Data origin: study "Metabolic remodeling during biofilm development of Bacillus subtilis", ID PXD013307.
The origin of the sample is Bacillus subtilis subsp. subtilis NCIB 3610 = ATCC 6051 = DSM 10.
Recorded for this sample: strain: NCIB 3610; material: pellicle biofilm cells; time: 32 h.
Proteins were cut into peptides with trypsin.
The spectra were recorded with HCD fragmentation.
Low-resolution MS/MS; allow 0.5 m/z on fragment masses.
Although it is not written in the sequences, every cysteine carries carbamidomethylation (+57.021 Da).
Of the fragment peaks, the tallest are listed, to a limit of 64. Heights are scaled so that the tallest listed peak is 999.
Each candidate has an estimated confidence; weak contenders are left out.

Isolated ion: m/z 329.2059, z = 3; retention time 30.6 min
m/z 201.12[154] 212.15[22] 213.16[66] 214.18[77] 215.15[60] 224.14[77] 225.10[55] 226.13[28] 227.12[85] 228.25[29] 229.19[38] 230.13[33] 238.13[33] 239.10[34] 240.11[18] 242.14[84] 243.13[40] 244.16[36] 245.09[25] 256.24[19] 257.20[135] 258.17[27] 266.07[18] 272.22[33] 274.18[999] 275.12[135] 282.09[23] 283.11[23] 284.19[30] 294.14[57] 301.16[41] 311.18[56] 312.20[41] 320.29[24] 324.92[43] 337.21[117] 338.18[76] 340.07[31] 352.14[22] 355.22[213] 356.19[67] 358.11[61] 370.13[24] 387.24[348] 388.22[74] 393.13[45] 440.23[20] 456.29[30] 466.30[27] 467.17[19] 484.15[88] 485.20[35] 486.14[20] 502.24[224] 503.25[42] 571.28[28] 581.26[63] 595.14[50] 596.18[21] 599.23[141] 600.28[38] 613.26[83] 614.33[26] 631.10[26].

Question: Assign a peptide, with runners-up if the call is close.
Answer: KIIEDLVR [0.98]

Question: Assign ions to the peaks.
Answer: 274.18: y2+; 387.24: y3+; 502.24: y4+; 242.14: b2+; 355.22: b3+; 599.23: b5+; 257.20: y2-NH3+; 613.26: y5-H2O+; 224.14: b2-H2O+; 337.21: b3-H2O+; 214.18: a2+; 484.15: b4+ or y4-H2O+; 356.19: b3+ isotope; 388.22: y3+ isotope; 503.25: y4+ isotope; 600.28: b5+ isotope; 614.33: y5-H2O+ isotope